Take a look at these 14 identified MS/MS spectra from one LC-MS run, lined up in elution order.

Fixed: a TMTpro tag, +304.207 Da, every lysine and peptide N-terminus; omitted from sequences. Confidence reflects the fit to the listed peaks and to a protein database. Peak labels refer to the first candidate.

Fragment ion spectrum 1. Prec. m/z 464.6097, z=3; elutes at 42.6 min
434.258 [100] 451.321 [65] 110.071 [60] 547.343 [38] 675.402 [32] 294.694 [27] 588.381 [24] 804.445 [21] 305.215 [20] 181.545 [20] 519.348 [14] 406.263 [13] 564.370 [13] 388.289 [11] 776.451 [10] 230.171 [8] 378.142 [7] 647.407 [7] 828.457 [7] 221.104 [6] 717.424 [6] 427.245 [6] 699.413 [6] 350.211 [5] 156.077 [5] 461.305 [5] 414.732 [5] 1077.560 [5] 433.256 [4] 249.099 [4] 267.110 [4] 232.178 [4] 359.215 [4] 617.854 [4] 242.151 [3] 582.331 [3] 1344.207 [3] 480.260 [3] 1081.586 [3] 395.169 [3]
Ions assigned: 451.321: y1, 588.381: y2, 294.694: y2++, 804.445: b5, 776.451: a5, 110.071: H immonium, 305.215: cleaved tag
First choice: DPSLSHK, probability 0.85
Chemical formula: C49[13C]14H104N12[15N]4O18; Theoretical neutral mass: 1390.8066 Da; Explained intensity: 39%; Species: Mus musculus

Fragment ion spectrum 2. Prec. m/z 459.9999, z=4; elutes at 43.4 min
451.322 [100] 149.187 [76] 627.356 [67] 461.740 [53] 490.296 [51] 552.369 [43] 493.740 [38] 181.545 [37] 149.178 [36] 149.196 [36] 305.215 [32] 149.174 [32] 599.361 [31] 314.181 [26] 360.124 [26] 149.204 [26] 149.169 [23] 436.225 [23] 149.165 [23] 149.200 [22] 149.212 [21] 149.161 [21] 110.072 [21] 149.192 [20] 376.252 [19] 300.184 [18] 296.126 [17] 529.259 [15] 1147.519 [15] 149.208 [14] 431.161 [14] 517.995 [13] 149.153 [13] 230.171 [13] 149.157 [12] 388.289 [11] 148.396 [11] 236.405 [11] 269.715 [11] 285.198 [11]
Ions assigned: 451.322: y1, 552.369: y2, 376.252: b1, 490.296: b2, 627.356: b3, 314.181: b3++, 436.225: b5++, 493.740: b6++, 529.259: b7++, 599.361: a3, 360.124: int(PM[Oxidation]D), 431.161: int(PM[Oxidation]DA), 110.072: H immonium, 305.215: cleaved tag
First choice: ANHPM[Oxidation]DAEVTK, probability 0.99
Chemical formula: C66[13C]14H131N17[15N]4O25S; Theoretical neutral mass: 1835.9697 Da; Explained intensity: 46%; Species: Mus musculus

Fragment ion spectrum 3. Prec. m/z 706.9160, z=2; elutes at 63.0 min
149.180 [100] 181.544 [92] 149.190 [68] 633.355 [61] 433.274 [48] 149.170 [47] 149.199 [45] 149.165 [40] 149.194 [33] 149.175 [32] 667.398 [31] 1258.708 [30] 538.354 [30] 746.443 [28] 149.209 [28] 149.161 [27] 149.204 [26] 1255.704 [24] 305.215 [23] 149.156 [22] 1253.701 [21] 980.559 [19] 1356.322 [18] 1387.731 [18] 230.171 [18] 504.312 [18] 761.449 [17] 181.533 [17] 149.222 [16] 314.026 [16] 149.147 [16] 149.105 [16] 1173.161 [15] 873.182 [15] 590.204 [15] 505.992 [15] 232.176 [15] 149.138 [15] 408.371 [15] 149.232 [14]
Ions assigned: 538.354: y2, 667.398: y3, 980.559: y6, 433.274: b1, 504.312: b2, 633.355: b3, 746.443: b4, 305.215: cleaved tag
First choice: QAEIESK, probability 0.95
Chemical formula: C49[13C]14H107N11[15N]4O20; Theoretical neutral mass: 1411.8168 Da; Explained intensity: 22%; Species: Mus musculus

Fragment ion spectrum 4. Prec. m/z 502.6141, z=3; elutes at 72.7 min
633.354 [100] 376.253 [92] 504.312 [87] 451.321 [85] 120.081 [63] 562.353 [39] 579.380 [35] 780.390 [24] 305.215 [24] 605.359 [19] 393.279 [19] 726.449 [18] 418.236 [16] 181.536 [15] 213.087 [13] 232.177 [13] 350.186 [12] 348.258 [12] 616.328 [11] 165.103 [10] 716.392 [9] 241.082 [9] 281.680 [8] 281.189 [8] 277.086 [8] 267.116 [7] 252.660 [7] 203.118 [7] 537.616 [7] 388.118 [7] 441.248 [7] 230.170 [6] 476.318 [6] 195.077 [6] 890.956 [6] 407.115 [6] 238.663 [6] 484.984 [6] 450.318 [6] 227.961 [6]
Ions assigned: 451.321: y1, 579.380: y2, 726.449: y3, 376.253: b1, 504.312: b2, 633.354: b3, 780.390: b4, 562.353: y2-NH3, 281.680: y2-NH3++, 616.328: b3-NH3, 716.392: b4-CH4SO, 348.258: a1, 476.318: a2, 605.359: a3, 277.086: int(EM[Oxidation]), 120.081: F immonium, 305.215: cleaved tag
First choice: AQEM[Oxidation]FQK, probability 0.99
Chemical formula: C54[13C]14H110N12[15N]4O19S; Theoretical neutral mass: 1504.8205 Da; Explained intensity: 76%

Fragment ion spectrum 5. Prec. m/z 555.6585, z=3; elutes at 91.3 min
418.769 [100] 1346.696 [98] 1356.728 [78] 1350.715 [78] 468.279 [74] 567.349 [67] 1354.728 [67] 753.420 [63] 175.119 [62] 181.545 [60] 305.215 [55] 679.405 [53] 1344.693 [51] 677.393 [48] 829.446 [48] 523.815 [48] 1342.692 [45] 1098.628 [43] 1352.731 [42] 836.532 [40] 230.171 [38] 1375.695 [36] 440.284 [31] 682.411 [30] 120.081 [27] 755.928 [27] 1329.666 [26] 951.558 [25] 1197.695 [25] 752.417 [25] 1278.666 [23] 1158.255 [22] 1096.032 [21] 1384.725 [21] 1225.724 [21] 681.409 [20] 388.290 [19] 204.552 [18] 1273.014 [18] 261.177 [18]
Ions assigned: 175.119: y1, 836.532: y4, 418.769: y4++, 951.558: y5, 1098.628: y6, 1197.695: y7, 468.279: b1, 567.349: b2, 829.446: b4, 440.284: a1, 120.081: F immonium, 305.215: cleaved tag
First choice: YVFDTQKR, probability 0.99
Chemical formula: C64[13C]14H123N15[15N]4O20; Theoretical neutral mass: 1663.9543 Da; Explained intensity: 35%; Species: Mus musculus

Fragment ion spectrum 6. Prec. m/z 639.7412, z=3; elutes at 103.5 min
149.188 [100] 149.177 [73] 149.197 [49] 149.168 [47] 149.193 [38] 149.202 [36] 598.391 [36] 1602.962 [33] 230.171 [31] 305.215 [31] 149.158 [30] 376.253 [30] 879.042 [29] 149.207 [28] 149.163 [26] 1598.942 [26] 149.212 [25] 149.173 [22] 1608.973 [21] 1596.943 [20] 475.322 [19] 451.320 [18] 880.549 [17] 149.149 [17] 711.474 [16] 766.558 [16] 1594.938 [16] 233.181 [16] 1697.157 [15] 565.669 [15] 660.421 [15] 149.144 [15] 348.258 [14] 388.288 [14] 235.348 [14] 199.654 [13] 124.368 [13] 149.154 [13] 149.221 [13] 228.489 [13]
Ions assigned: 451.320: y1, 598.391: y2, 711.474: y3, 376.253: b1, 475.322: b2, 660.421: b7++, 348.258: a1, 305.215: cleaved tag
First choice: AVNQGKIFK, probability 0.90
Chemical formula: C70[13C]21H152N16[15N]6O21; Theoretical neutral mass: 1916.2029 Da; Explained intensity: 17%; Species: Mus musculus

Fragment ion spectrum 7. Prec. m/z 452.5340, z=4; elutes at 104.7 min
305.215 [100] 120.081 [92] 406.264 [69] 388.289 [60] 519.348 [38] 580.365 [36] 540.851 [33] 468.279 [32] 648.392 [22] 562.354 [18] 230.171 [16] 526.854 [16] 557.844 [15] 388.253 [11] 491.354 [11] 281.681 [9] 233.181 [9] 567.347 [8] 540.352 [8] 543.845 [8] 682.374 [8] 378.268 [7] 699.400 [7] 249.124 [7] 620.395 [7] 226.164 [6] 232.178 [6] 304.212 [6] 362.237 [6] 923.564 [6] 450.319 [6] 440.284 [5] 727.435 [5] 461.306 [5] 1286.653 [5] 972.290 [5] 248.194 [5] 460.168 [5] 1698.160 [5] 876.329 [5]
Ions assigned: 226.164: y1++, 580.365: y2, 727.435: y3, 406.264: b1, 519.348: b2, 648.392: b3, 540.851: b4++, 562.354: y2-H2O, 281.681: y2-H2O++, 378.268: a1, 491.354: a2, 620.395: a3, 120.081: F immonium, 305.215: cleaved tag
First choice: TIEKFEK, probability 0.99
Chemical formula: C65[13C]21H142N12[15N]6O22; Theoretical neutral mass: 1806.1073 Da; Explained intensity: 62%

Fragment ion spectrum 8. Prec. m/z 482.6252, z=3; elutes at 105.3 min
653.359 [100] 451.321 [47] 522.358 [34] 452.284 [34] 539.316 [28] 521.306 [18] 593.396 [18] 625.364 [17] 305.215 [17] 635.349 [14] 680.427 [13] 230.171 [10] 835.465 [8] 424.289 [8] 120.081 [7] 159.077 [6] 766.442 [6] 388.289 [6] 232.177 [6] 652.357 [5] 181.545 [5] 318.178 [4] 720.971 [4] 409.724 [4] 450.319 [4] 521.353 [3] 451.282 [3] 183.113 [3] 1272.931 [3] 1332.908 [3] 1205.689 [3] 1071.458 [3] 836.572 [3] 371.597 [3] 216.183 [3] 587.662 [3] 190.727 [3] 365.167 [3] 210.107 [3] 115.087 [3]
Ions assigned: 451.321: y1, 522.358: y2, 593.396: y3, 680.427: y4, 452.284: b1, 539.316: b2, 653.359: b3, 766.442: b4, 521.306: b2-H2O, 635.349: b3-H2O, 835.465: b5-H2O, 424.289: a1, 625.364: a3, 159.077: int(SA), 120.081: F immonium, 305.215: cleaved tag
First choice: FSNISAAK, probability 0.99
Chemical formula: C53[13C]14H110N12[15N]4O18; Theoretical neutral mass: 1444.8535 Da; Explained intensity: 80%; Species: Mus musculus

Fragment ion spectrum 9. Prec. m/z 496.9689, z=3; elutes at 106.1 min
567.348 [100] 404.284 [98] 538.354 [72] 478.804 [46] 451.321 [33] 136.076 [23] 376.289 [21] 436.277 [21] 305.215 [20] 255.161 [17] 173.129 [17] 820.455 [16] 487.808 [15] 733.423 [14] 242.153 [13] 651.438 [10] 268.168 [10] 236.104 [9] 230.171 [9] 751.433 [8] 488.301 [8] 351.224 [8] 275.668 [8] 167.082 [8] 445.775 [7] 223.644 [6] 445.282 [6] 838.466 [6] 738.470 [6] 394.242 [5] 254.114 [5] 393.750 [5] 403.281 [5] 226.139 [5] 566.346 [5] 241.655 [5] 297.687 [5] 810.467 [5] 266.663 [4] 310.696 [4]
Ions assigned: 451.321: y1, 538.354: y2, 651.438: y3, 738.470: y4, 404.284: b1, 567.348: b2, 751.433: b4, 838.466: b5, 733.423: b4-H2O, 820.455: b5-H2O, 376.289: a1, 810.467: a5, 136.076: Y immonium, 305.215: cleaved tag
First choice: VYPSSLSK, probability 0.99
Chemical formula: C56[13C]14H115N11[15N]4O19; Theoretical neutral mass: 1487.8845 Da; Explained intensity: 63%; Species: Mus musculus

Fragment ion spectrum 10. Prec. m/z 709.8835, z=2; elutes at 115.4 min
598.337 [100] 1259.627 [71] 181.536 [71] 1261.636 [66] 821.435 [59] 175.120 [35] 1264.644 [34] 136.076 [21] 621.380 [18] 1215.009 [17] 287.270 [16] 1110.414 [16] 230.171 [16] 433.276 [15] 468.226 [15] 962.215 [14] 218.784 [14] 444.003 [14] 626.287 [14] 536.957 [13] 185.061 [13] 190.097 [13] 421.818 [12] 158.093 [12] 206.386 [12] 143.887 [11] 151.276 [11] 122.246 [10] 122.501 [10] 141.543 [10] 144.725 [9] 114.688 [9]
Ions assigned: 175.120: y1, 598.337: y4, 433.276: b1, 821.435: b5, 158.093: y1-NH3, 468.226: y3-NH3, 136.076: Y immonium
First choice: QSSVDIYFR, probability 0.90
Chemical formula: C58[13C]7H100N14[15N]2O19; Theoretical neutral mass: 1417.7526 Da; Explained intensity: 33%; Species: Mus musculus

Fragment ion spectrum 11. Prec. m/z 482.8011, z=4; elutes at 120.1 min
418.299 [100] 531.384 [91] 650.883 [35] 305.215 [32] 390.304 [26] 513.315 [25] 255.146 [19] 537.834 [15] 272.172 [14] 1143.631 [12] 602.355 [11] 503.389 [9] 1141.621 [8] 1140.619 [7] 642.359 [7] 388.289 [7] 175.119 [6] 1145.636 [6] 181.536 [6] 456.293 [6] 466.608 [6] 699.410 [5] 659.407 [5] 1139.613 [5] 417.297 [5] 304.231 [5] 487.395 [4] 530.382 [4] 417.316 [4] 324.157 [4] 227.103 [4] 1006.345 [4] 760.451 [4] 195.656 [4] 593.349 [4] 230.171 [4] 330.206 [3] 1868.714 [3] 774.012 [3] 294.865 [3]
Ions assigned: 175.119: y1, 272.172: y2, 456.293: y4, 513.315: y5, 642.359: y6, 537.834: y7++, 602.355: y8++, 650.883: y9++, 699.410: y10++, 466.608: y10+++, 418.299: b1, 531.384: b2, 255.146: y2-NH3, 593.349: y8-H2O++, 390.304: a1, 503.389: a2, 227.103: int(PE), 324.157: int(PPE), 659.407: int(PEK), 305.215: cleaved tag
First choice: ILPPEKEGALPR, probability 0.99
Chemical formula: C76[13C]14H152N18[15N]4O23; Theoretical neutral mass: 1927.1752 Da; Explained intensity: 81%

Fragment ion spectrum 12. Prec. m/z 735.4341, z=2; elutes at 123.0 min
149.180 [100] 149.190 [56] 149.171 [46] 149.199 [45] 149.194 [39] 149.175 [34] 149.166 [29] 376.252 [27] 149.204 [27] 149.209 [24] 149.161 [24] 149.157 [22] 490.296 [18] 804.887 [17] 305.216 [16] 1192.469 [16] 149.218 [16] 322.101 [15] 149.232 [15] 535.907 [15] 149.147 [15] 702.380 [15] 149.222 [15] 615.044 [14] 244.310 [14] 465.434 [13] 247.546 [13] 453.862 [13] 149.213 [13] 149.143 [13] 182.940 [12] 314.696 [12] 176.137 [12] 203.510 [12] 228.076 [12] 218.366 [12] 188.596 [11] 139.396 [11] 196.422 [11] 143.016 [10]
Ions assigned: 376.252: b1, 490.296: b2, 702.380: b4, 305.216: cleaved tag
First choice: ANPDLFGK, probability 0.90
Chemical formula: C55[13C]14H110N12[15N]4O18; Theoretical neutral mass: 1468.8535 Da; Explained intensity: 9%; Species: Mus musculus

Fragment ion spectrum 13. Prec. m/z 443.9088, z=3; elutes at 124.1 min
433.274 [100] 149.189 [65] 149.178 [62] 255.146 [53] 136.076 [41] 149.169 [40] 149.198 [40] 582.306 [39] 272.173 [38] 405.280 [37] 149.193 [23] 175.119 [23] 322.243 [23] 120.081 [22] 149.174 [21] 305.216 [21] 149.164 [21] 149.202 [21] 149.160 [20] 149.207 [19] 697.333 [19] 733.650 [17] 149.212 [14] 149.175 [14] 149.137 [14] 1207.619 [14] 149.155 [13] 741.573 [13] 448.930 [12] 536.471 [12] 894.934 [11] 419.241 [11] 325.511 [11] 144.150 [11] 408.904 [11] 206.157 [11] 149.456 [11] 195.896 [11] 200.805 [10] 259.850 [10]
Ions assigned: 175.119: y1, 272.173: y2, 419.241: y3, 582.306: y4, 697.333: y5, 433.274: b1, 255.146: y2-NH3, 405.280: a1, 120.081: F immonium, 136.076: Y immonium, 305.216: cleaved tag
First choice: QISDYFPR, probability 0.99
Chemical formula: C55[13C]7H93N13[15N]2O17; Theoretical neutral mass: 1328.7049 Da; Explained intensity: 41%

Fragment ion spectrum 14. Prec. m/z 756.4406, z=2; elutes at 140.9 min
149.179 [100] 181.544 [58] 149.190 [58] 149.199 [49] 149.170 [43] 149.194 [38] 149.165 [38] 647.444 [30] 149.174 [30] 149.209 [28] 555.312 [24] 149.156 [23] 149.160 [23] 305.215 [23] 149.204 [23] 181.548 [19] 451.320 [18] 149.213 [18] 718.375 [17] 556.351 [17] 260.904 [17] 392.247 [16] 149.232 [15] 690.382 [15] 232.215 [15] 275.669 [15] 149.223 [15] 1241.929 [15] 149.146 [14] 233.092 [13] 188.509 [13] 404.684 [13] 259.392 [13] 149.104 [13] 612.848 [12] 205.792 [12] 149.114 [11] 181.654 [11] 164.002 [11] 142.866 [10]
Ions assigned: 451.320: y1, 647.444: y3, 392.247: b1, 555.312: b2, 718.375: b3, 690.382: a3, 305.215: cleaved tag
First choice: SYYFPVK, probability 0.90
Chemical formula: C62[13C]14H112N10[15N]4O17; Theoretical neutral mass: 1510.8681 Da; Explained intensity: 15%; Species: Mus musculus

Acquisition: The sample under study is from Mus musculus. Sample details: strain: Ts65Dn x B6C3F1 offspring; material: cerebral cortex synaptic fraction; extract: Triton-insoluble synaptic fraction. Protein cleavage by trypsin. The instrument used was Orbitrap Fusion.